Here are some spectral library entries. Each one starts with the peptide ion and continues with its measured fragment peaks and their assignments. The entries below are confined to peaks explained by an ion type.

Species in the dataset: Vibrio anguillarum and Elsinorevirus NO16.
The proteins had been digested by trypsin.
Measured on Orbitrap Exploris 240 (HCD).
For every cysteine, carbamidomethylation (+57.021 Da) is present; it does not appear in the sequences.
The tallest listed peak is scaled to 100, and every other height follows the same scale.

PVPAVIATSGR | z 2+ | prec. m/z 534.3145
- 141.102 25 [PA-CO internal]
- 158.093 3 [y(1)-NH3]
- 169.097 63 [PA internal]
- 169.133 74 [a(2)]
- 175.118 10 [y(1)]
- 197.128 19 [b(2)]
- 268.165 36 [VPA internal]
- 302.147 3 [y(3)-NH3]
- 319.171 3 [y(3)]
- 381.250 5 [PAVI internal]
- 420.219 13 [y(4)]
- 436.253 11 [y(9) 2+]
- 452.283 3 [PAVIA internal]
- 491.257 36 [y(5)]
- 604.341 50 [y(6)]
- 703.411 45 [y(7)]
- 774.446 35 [y(8)]
- 853.494 2 [y(9)-H2O]
- 871.499 100 [y(9)]
Conf.: 0.99

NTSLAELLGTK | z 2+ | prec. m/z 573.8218
- 129.102 25 [y(1)-H2O]
- 130.086 16 [y(1)-NH3]
- 147.113 22 [y(1)]
- 173.128 21 [SL-CO internal]
- 185.128 34 [LA internal]
- 188.103 84 [a(2)]
- 198.087 20 [b(2)-H2O]
- 199.071 18 [b(2)-NH3]
- 201.087 26 [AE internal]
- 201.123 15 [SL internal]
- 216.098 90 [b(2)]
- 230.151 12 [y(2)-H2O]
- 248.160 26 [y(2)]
- 272.160 13 [SLA internal]
- 285.119 31 [b(3)-H2O]
- 305.181 85 [y(3)]
- 314.171 44 [LAE internal]
- 401.202 16 [SLAE internal]
- 418.264 49 [y(4)]
- 427.254 14 [LAEL internal]
- 531.349 36 [y(5)]
- 642.381 12 [y(6)-H2O]
- 660.393 36 [y(6)]
- 731.428 100 [y(7)]
- 844.511 46 [y(8)]
- 931.545 64 [y(9)]
Conf.: 0.99

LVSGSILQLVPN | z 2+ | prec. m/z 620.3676
- 101.071 2 [Q immonium]
- 133.061 8 [y(1)]
- 185.165 12 [a(2)]
- 213.087 15 [y(2)-NH3]
- 213.159 6 [b(2)]
- 227.176 2 [IL internal]
- 230.113 100 [y(2)]
- 242.149 7 [LQ internal]
- 329.184 2 [y(3)]
- 341.217 1 [QLV internal]
- 345.177 3 [SGSI internal]
- 355.233 5 [ILQ internal]
- 426.235 3 [b(5)-H2O]
- 444.246 2 [b(5)]
- 454.303 2 [LQLV internal]
- 539.316 4 [b(6)-H2O]
- 557.331 4 [b(6)]
- 670.413 3 [b(7)]
- 780.460 4 [b(8)-H2O]
- 798.472 5 [b(8)]
- 911.559 2 [b(9)]
Conf.: 0.99

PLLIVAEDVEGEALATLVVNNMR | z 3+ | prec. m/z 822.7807
- 102.055 34 [E immonium]
- 175.120 18 [y(1)]
- 183.149 14 [a(2)]
- 185.129 9 [AL internal]
- 187.071 38 [EG internal]
- 211.145 30 [b(2)]
- 316.116 17 [AED internal]
- 324.227 44 [b(3)]
- 409.315 11 [a(4)]
- 437.315 22 [b(4)]
- 534.244 31 [y(4)]
- 536.381 39 [b(5)]
- 607.418 17 [b(6)]
- 633.314 74 [y(5)]
- 732.380 100 [y(6)]
- 736.462 23 [b(7)]
- 845.466 44 [y(7)]
- 851.485 40 [b(8)]
- 946.511 68 [y(8)]
- 950.556 23 [b(9)]
- 999.550 14 [y(9)-H2O]
- 1017.559 66 [y(9)]
- 1079.593 29 [b(10)]
- 1130.643 18 [y(10)]
- 1136.629 11 [b(11)]
- 1265.646 16 [b(12)]
- 1336.691 15 [b(13)]
Conf.: 0.99

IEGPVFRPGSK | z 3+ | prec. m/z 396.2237
- 102.055 13 [E immonium]
- 120.081 18 [F immonium]
- 127.086 50 [GP-CO internal]
- 129.102 33 [y(1)-H2O]
- 130.086 20 [y(1)-NH3]
- 147.113 25 [y(1)]
- 155.081 57 [GP internal]
- 169.134 34 [PV-CO internal]
- 197.128 9 [PV internal]
- 215.138 34 [a(2)]
- 243.133 14 [b(2)]
- 254.151 8 [GPV internal]
- 388.219 21 [y(4)]
- 444.259 25 [y(8) 2+]
- 472.771 17 [y(9) 2+]
- 528.290 8 [y(10)-H2O 2+]
- 544.318 16 [y(5)]
- 673.375 9 [y(6)-H2O]
- 674.363 10 [y(6)-NH3]
- 691.389 100 [y(6)]
- 772.439 7 [y(7)-H2O]
- 790.461 53 [y(7)]
Conf.: 0.99